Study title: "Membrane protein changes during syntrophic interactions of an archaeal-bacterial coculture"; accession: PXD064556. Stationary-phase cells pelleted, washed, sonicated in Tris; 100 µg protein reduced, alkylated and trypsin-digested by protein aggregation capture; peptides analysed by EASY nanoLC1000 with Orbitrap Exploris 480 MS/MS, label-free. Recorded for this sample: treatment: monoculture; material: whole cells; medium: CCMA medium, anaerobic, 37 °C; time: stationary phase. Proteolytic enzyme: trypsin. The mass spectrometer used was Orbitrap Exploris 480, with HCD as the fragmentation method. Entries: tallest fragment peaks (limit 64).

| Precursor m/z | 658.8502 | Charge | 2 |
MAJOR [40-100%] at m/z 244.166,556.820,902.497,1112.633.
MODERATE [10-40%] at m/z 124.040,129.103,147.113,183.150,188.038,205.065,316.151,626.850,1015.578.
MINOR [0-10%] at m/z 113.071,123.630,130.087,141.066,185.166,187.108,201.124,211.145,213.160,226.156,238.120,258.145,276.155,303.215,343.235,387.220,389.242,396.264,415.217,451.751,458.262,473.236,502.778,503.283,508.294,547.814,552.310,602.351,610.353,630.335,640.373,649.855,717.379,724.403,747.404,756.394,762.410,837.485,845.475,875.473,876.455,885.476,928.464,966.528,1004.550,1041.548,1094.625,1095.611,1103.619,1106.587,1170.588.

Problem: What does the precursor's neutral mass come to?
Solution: 1315.686 Da, which is the difference m/z − 1.00728 multiplied by 2.

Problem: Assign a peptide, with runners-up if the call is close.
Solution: GM[Oxidation]PIGKDVNLEK
Reliability: confident, 99%
Not ruled out: -

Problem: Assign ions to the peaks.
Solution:
ion	m/z
y1-H2O	129.103
y1-NH3	130.087
b2-CH4SO	141.066
y1	147.113
internal PI-CO	183.150
b2	205.065
internal PI	211.145
b3-CH4SO	238.120
y2-H2O	258.145
y2	276.155
y3	389.242
internal PIGK	396.264
y8^2+	451.751
y4	503.283
y9^2+	508.294
y10-H2O^2+	547.814
y10^2+	556.820
y5	602.351
precursor-CH4SO^2+	626.850
y11^2+	630.335
y6	717.379
y7	845.475
y8-NH3	885.476
y8	902.497
b9	928.464
y9	1015.578
b10	1041.548
y10-H2O	1094.625
y10-NH3	1095.611
b11-CH4SO	1106.587
y10	1112.633
b11	1170.588

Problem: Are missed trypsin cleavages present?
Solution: 1, located after K6.

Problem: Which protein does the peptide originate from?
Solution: CDC48 cell division cycle protein family member (MMP0176, Q6M0U2, Methanococcus maripaludis), residues 692 to 703.

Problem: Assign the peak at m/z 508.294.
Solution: m/z 508.294, ion y9^2+, the last 9 residues (IGKDVNLEK), charge 2+.

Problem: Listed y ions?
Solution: y1, y2, y3, y4, y5, y6, y7, y8, y9, y10 and y11.